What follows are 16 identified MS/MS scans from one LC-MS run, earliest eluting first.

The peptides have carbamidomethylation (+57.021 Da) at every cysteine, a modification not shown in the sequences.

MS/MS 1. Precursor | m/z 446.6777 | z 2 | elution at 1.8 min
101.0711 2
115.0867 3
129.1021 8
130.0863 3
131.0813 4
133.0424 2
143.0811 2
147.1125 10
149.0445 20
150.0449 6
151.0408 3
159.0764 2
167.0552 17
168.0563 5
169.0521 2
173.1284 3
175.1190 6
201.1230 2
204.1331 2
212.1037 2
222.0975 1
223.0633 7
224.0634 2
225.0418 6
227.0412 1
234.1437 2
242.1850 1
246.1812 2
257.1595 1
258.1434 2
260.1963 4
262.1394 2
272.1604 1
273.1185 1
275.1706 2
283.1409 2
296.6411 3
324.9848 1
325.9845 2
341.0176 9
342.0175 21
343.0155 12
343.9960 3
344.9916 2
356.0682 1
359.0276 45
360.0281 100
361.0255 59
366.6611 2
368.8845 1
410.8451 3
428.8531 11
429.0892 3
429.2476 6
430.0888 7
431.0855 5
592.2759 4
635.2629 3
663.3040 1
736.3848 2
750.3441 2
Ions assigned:
147.1125	y1+
129.1021	y1-H2O+
635.2629	y5+
130.0863	y1-NH3+
133.0424	a1+
201.1230	y2-NH3+
366.6611	y6++
Assignment: CPPCCAK - 90%
Modifications: only the fixed ones
Calculated monoisotopic mass: 891.3401 Da
Share of listed intensity explained: 7%

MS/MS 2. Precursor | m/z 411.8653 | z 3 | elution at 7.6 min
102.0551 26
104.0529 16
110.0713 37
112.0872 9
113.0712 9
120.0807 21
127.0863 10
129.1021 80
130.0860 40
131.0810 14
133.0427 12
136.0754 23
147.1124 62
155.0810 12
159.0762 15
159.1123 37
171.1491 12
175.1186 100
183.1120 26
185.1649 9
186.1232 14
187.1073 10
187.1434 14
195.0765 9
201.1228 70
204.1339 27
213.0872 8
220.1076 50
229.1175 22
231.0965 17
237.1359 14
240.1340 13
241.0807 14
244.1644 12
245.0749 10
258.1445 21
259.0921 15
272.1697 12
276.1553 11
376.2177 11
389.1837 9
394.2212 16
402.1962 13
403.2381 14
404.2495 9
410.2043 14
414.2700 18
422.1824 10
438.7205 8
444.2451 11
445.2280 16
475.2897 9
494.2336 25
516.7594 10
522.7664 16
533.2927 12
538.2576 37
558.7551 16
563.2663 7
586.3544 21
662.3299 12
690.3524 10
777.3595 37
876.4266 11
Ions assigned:
129.1021	y1-H2O+
201.1228	a2+
147.1124	y1+
130.0860	y1-NH3+
777.3595	y6+
102.0551	immonium E
494.2336	y8-H2O++
229.1175	b2+
258.1445	y2-H2O+
558.7551	y9-H2O++
662.3299	y5+
533.2927	y4+
276.1553	y2+
876.4266	y7+
404.2495	y3+
389.1837	y6++
438.7205	y7++
Assignment: VEEVDEEKEK - 99%
Modifications: none
Calculated monoisotopic mass: 1232.5772 Da
Share of listed intensity explained: 36%

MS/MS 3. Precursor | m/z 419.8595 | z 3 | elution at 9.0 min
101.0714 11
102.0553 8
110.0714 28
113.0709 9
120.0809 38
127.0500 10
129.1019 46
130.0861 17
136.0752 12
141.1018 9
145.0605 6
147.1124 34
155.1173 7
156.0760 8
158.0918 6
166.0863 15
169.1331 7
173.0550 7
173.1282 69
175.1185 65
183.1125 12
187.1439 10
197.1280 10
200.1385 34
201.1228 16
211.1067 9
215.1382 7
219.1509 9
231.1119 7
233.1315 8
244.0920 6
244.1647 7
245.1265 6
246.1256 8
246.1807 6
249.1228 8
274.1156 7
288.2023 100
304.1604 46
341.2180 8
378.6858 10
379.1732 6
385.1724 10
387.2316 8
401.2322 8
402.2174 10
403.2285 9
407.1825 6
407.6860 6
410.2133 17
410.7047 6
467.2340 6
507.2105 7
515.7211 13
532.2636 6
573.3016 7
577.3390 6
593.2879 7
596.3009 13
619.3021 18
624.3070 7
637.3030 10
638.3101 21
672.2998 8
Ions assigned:
288.2023	y2+
175.1185	y1+
200.1385	a2+
110.0714	immonium H
619.3021	y5+
515.7211	y8++
378.6858	y6++
211.1067	b2-NH3+
403.2285	y3+
102.0553	immonium E
507.2105	y8-NH3++
158.0918	y1-NH3+
Assignment: NLCNHSEDIR - 99%
Modifications: only the fixed ones
Calculated monoisotopic mass: 1256.5568 Da
Share of listed intensity explained: 32%

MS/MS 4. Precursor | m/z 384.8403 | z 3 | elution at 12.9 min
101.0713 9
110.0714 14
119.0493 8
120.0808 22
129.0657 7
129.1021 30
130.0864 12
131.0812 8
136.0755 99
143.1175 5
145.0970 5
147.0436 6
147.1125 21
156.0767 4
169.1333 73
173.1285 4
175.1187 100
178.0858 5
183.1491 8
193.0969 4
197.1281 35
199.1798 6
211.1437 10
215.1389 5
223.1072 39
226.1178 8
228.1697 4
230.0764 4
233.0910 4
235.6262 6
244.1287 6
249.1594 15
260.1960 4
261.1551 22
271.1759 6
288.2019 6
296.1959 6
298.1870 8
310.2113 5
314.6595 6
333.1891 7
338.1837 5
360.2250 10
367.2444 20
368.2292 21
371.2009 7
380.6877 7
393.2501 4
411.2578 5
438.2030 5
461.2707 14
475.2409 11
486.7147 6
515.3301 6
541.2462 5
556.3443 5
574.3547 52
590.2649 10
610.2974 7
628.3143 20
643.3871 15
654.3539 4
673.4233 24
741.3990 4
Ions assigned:
175.1187	y1+
136.0755	immonium Y
110.0714	immonium H
475.2409	y3+
590.2649	y4+
380.6877	y6++
486.7147	y8-NH3++
338.1837	y2+
438.2030	y7++
Assignment: YNDGLDHYR - 99%
Modifications: none
Calculated monoisotopic mass: 1151.4996 Da
Share of listed intensity explained: 28%

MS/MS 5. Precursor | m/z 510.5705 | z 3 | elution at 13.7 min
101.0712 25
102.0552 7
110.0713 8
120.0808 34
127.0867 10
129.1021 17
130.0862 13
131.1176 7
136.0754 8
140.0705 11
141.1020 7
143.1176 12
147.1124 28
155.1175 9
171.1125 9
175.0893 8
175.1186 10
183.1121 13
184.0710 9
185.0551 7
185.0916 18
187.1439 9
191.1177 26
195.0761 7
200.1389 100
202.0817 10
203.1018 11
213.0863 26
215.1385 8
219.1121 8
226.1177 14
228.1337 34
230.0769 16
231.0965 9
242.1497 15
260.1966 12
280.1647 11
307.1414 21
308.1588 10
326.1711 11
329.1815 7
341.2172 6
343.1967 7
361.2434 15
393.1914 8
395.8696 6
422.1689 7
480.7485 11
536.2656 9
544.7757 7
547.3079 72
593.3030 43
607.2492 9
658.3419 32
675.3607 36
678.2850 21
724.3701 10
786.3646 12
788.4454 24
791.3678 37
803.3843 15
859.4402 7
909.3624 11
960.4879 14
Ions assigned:
593.3030	y10++
147.1124	y1+
101.0712	immonium Q
129.1021	y1-H2O+
230.0769	b2+
960.4879	y8+
130.0862	y1-NH3+
480.7485	y8++
202.0817	a2+
536.2656	y9-NH3++
544.7757	y9++
859.4402	y7+
395.8696	y10+++
Assignment: NDDPQTASRPWDK - 90%
Modifications: none
Calculated monoisotopic mass: 1528.6906 Da
Share of listed intensity explained: 20%
Further peaks fit a co-eluting peptide: NILANADCK (2+, m/z 509.75): b2+ 228.1337, y2+ 307.1414, b3+ 341.2172, y3+ 422.1689, y5+ 607.2492, y6+ 678.2850, y7+ 791.3678

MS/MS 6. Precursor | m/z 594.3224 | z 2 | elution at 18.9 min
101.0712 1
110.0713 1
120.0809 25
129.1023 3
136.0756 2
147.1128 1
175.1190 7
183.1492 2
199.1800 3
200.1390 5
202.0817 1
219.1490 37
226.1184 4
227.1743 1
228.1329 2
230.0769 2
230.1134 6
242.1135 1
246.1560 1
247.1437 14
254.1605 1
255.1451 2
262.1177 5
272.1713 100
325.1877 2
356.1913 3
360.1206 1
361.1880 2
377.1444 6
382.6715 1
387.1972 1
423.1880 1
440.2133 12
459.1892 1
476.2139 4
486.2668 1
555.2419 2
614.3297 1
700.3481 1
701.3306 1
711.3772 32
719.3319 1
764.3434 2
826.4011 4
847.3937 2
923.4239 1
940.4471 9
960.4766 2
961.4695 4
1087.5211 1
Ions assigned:
175.1190	y1+
961.4695	y10+
199.1800	a2+
246.1560	y2+
227.1743	b2+
101.0712	immonium Q
Assignment: LLTGGSLQGDAR - 90%
Modifications: none
Calculated monoisotopic mass: 1186.6306 Da
Share of listed intensity explained: 5%
Further peaks fit a co-eluting peptide: VFNDPQVDPR (2+, m/z 593.80): b2+ 247.1437, y2+ 272.1713, b3+ 361.1880, y3+ 387.1972, b4+ 476.2139, y4+ 486.2668, y5+ 614.3297, y6+ 711.3772, y7+ 826.4011, y8+ 940.4471, y9+ 1087.5211

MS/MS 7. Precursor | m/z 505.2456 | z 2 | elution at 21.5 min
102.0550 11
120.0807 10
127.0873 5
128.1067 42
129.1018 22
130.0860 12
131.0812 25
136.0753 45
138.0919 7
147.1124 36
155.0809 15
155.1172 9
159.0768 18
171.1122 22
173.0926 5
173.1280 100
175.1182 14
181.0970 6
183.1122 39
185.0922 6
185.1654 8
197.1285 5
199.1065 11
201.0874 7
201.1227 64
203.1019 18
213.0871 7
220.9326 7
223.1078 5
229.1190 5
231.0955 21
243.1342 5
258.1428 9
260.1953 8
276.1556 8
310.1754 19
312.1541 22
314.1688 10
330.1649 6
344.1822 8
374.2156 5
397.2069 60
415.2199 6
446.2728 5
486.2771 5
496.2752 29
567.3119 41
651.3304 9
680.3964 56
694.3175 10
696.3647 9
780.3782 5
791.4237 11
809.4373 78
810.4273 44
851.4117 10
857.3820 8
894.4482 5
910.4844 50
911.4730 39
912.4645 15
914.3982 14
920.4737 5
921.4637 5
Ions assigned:
147.1124	y1+
131.0812	a2+
129.1018	y1-H2O+
159.0768	b2+
130.0860	y1-NH3+
102.0550	immonium E
120.0807	immonium F
851.4117	y7+
651.3304	y5+
258.1428	y2-H2O+
276.1556	y2+
780.3782	y6+
Assignment: SAAEFLDEK - 90%
Modifications: none
Calculated monoisotopic mass: 1008.4764 Da
Share of listed intensity explained: 14%

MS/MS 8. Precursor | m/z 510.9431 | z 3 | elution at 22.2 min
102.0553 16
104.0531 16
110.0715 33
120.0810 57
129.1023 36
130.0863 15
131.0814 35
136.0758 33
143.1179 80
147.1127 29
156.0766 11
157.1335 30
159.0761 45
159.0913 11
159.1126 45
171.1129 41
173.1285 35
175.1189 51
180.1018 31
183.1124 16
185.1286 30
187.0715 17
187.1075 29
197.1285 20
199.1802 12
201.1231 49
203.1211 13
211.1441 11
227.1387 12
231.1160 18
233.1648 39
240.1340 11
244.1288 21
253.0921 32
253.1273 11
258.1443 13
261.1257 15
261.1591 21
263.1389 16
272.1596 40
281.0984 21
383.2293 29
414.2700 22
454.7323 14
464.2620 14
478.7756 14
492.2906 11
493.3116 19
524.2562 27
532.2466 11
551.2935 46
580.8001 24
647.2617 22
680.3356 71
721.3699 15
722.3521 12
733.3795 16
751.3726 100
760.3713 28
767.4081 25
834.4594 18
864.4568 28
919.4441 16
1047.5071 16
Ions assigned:
143.1179	a2+
175.1189	y1+
171.1129	b2+
524.2562	y10++
580.8001	y11++
102.0553	immonium E
733.3795	y6+
1047.5071	y10+
919.4441	y8+
258.1443	b3+
240.1340	b3-H2O+
Assignment: AVSLLGAGETEEAKR - 99%
Modifications: none
Calculated monoisotopic mass: 1529.8049 Da
Share of listed intensity explained: 18%
Further peaks fit a co-eluting peptide: SALAESFAAR (2+, m/z 511.77): b2+ 159.0761, b3+ 272.1596, y4+ 464.2620, y5+ 551.2935, y6+ 680.3356, y7+ 751.3726, y8+ 864.4568

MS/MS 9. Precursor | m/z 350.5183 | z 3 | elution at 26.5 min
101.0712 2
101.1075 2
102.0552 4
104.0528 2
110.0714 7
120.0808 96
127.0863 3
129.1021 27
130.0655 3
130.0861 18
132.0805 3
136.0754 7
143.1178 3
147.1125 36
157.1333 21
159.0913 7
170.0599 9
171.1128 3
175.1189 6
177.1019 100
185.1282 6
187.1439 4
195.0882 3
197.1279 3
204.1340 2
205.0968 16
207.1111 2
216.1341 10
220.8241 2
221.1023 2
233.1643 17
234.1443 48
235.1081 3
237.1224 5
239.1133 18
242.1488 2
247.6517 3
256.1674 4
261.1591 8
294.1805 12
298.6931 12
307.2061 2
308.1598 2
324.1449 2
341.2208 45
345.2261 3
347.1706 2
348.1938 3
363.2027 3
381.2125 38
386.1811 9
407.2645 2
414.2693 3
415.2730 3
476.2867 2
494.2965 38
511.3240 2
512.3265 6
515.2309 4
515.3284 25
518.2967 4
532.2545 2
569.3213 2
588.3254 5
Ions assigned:
120.0808	immonium F
147.1125	y1+
129.1021	y1-H2O+
130.0861	y1-NH3+
239.1133	b2+
294.1805	y2+
386.1811	b3+
110.0714	immonium H
102.0552	immonium E
518.2967	y4-NH3+
101.0712	immonium Q
407.2645	y3+
204.1340	y3++
101.1075	immonium K
221.1023	b2-H2O+
Assignment: THFEQLFK - 99%
Modifications: none
Calculated monoisotopic mass: 1048.5342 Da
Share of listed intensity explained: 32%

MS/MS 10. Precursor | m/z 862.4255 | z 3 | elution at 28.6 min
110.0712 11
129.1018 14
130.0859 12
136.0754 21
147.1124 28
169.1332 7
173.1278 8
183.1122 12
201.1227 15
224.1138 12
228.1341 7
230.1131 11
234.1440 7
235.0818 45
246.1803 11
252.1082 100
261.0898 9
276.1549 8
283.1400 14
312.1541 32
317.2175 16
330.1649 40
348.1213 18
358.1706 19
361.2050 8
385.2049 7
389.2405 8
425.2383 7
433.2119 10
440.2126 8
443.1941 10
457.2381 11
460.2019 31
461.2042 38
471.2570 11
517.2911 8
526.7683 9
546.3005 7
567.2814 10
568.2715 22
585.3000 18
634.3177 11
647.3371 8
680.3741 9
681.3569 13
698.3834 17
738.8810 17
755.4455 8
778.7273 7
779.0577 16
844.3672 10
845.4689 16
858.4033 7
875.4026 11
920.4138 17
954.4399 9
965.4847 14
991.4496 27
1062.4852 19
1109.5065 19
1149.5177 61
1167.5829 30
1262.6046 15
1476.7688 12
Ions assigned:
252.1082	b2+
235.0818	b2-NH3+
1167.5829	y22++
147.1124	y1+
136.0754	immonium Y
1109.5065	b11+
738.8810	y13++
779.0577	y22+++ isotope
317.2175	y3+
129.1018	y1-H2O+
283.1400	int PGQ
681.3569	y12-H2O++
130.0859	y1-NH3+
224.1138	a2+
1476.7688	y13+
875.4026	b9+
246.1803	y2+
110.0712	immonium H
526.7683	y9++
755.4455	y7+
778.7273	y22+++
425.2383	int PVLD
Assignment: NHPGQIGNGYAPVLDCHTSHIAVK - 90%
Modifications: only the fixed ones
Calculated monoisotopic mass: 2584.2605 Da
Share of listed intensity explained: 40%

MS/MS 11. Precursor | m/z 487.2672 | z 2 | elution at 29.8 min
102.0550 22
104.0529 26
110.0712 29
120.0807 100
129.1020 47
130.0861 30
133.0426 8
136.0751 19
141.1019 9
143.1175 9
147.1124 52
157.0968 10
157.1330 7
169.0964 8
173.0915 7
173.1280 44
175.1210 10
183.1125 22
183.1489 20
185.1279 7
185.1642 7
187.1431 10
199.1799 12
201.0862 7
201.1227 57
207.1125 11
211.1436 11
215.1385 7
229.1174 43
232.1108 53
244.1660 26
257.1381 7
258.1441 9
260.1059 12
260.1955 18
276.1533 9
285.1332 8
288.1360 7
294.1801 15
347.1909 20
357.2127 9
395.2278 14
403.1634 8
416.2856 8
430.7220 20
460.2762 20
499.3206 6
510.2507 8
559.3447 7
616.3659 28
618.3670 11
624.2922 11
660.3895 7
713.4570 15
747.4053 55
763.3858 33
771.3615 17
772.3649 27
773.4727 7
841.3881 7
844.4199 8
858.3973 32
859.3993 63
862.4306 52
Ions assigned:
120.0807	immonium F
147.1124	y1+
129.1020	y1-H2O+
130.0861	y1-NH3+
110.0712	immonium H
260.1955	y2+
133.0426	immonium C(cam)
285.1332	b2+
257.1381	a2+
Assignment: HFCVLGLK - 85%
Modifications: only the fixed ones
Calculated monoisotopic mass: 972.5215 Da
Share of listed intensity explained: 23%
Further peaks fit a co-eluting peptide: IDMGVLAEK (2+, m/z 488.26): b2+ 229.1174, y2+ 276.1533, y3+ 347.1909, y4+ 460.2762, y5+ 559.3447, y6+ 616.3659, y7+ 747.4053, y8+ 862.4306

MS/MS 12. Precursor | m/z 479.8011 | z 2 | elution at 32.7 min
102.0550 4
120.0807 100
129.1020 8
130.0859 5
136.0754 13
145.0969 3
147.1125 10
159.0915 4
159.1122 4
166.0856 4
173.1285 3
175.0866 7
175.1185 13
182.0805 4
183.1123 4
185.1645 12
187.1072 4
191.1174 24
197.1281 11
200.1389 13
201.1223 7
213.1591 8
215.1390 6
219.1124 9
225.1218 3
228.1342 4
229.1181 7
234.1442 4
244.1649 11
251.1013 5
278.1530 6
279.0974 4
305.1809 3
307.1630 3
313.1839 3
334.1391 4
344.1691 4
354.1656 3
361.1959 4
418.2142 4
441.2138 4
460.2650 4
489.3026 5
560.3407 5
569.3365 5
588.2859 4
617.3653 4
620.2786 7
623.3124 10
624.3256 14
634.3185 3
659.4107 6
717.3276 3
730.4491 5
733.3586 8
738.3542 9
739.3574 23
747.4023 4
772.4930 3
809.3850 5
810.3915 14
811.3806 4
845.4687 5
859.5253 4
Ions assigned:
147.1125	y1+
129.1020	y1-H2O+
215.1390	y4-NH3++
659.4107	y6+
130.0859	y1-NH3+
560.3407	y5+
859.5253	y8+
234.1442	y2+
159.1122	a2+
187.1072	b2+
772.4930	y7+
Assignment: VSIVNVISK - 90%
Modifications: none
Calculated monoisotopic mass: 957.5859 Da
Share of listed intensity explained: 12%
Further peaks fit a co-eluting peptide: IDLQALASK (2+, m/z 479.78): b2+ 229.1181, y3+ 305.1809, y5+ 489.3026, y6+ 617.3653, y7+ 730.4491, y8+ 845.4687

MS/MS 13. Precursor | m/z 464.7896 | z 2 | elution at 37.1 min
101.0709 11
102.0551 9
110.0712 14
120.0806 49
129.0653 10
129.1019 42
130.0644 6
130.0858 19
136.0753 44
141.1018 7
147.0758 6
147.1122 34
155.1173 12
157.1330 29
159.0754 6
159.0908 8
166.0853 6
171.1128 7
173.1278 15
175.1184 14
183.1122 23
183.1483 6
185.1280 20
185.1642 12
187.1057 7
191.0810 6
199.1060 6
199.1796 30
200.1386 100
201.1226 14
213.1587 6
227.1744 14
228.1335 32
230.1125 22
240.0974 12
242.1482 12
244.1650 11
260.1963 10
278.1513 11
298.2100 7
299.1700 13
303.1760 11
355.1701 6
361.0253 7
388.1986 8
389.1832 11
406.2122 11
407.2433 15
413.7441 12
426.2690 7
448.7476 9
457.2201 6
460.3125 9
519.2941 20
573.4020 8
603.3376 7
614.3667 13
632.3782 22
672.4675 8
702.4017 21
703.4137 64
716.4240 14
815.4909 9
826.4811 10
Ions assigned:
129.1019	y1-H2O+
147.1122	y1+
199.1796	a2+
702.4017	y6+
130.0858	y1-NH3+
227.1744	b2+
815.4909	y7+
102.0551	immonium E
603.3376	y5+
Assignment: ILVEDLVK - 90%
Modifications: none
Calculated monoisotopic mass: 927.5641 Da
Share of listed intensity explained: 18%

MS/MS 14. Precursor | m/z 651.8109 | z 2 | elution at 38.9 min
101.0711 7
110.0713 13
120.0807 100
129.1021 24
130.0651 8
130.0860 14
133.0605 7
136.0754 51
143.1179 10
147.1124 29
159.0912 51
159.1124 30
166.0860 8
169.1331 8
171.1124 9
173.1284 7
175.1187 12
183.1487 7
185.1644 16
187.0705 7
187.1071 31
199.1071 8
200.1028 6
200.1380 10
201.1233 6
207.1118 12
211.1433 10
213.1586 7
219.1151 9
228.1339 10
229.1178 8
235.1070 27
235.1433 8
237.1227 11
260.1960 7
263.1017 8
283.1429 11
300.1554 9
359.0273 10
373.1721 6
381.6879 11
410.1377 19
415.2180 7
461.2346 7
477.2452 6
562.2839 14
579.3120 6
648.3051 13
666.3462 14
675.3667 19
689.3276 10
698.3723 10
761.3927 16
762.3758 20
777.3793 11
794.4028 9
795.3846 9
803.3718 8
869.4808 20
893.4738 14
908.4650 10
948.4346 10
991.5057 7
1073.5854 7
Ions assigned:
120.0807	immonium F
147.1124	y1+
235.1070	a2+
129.1021	y1-H2O+
410.1377	b3+
562.2839	y5-NH3+
130.0860	y1-NH3+
893.4738	y8+
666.3462	y6+
777.3793	y7-NH3+
794.4028	y7+
263.1017	b2+
260.1960	y2+
101.0711	immonium Q
579.3120	y5+
Assignment: DFM[+15.9949]VQSGDFLK - 90%
Modifications: oxidation on M3
Calculated monoisotopic mass: 1301.5962 Da
Share of listed intensity explained: 33%

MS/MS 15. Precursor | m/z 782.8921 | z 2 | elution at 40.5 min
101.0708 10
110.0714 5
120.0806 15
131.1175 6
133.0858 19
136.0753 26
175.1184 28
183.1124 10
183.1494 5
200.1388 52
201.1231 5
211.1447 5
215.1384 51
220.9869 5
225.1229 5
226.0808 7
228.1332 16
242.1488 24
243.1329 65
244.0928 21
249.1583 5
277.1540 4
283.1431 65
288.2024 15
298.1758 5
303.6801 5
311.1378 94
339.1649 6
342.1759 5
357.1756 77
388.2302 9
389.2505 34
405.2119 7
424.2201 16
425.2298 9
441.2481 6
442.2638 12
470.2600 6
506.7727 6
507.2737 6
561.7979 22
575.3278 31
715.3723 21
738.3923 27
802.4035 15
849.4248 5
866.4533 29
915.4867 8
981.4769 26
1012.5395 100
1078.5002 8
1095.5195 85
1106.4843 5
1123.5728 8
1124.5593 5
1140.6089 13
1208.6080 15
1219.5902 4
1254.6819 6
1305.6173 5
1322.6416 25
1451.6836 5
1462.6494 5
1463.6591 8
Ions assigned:
1095.5195	y8+
357.1756	b3+
243.1329	b2+
200.1388	int NI-CO
215.1384	a2+
389.2505	y3+
575.3278	y4+
866.4533	y6+
175.1184	y1+
738.3923	y5+
981.4769	y7+
136.0753	immonium Y
1322.6416	y10+
244.0928	int EN
228.1332	int NI
1208.6080	y9+
288.2024	y2+
442.2638	a4+
101.0708	immonium Q
1078.5002	y8-NH3+
226.0808	int EN-H2O
470.2600	b4+
339.1649	b3-H2O+
1451.6836	y11+
342.1759	int NIN
1305.6173	y10-NH3+
849.4248	y6-NH3+
225.1229	b2-H2O+
Assignment: IENINDQYWTLR - 99%
Modifications: none
Calculated monoisotopic mass: 1563.7682 Da
Share of listed intensity explained: 56%

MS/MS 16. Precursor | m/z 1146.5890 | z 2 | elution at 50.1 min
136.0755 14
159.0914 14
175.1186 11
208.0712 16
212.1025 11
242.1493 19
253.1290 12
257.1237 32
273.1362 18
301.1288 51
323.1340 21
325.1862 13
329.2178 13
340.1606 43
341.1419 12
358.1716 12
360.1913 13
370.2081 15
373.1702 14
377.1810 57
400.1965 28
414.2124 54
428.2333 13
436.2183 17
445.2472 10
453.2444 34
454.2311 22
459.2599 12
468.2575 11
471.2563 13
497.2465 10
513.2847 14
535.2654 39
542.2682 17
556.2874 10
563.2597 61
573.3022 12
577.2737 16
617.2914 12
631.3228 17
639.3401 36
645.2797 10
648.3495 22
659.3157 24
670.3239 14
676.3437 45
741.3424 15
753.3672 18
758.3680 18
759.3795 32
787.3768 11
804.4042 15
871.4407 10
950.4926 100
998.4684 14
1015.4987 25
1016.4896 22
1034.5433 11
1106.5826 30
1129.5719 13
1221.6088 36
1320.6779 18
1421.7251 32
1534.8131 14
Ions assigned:
950.4926	y8+
639.3401	y5+
1221.6088	y11+
1421.7251	y13+
1106.5826	y10+
1320.6779	y12+
758.3680	b8+
741.3424	b8-NH3+
136.0755	immonium Y
1534.8131	y14+
373.1702	int SGVE
175.1186	y1+
Assignment: ISGVESNALTVDGVPVDSYLTR - 90%
Modifications: none
Calculated monoisotopic mass: 2291.1645 Da
Share of listed intensity explained: 24%

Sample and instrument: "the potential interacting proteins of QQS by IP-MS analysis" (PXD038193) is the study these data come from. The analysed material came from Arabidopsis thaliana. Sample conditions: material: anthers; time: flower stage 12-15; genotype: QQS overexpression (35S:QQS-Flag); extract: anti-FLAG immunoprecipitation. The protein sample was treated with trypsin for digestion. The instrument was LTQ, and the fragmentation method was HCD.